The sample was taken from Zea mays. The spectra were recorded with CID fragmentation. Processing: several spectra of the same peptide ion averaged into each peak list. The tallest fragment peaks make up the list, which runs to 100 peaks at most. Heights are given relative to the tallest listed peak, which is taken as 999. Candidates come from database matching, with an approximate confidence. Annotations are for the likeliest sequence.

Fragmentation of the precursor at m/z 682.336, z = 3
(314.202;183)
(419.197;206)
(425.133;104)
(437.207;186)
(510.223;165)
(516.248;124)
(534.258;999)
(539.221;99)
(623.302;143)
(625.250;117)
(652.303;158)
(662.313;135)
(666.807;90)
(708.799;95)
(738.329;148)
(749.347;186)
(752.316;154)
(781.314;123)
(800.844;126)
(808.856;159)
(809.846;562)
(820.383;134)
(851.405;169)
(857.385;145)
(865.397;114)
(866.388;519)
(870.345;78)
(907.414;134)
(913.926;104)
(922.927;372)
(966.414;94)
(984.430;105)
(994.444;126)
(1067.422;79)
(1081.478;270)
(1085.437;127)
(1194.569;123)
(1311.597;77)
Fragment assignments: 314.202 b3, 419.197 y4-H2O, 425.133 internal GDDH, 437.207 y4, 516.248 y5-H2O, 534.258 y5, 662.313 y6, 749.347 y7, 800.844 y16-H2O^2+, 809.846 y16^2+, 820.383 y8, 851.405 b8, 857.385 y17-H2O^2+, 866.388 y17^2+, 907.414 y9, 913.926 y18-H2O^2+, 922.927 y18^2+, 994.444 y10, 1081.478 y11, 1194.569 y12
Best match: SLLLGDDHLSSSASQPPHSP, almost certain
Modifications: none | Elemental formula: C87H137N25O32 | Theoretical neutral mass: 2043.9861 Da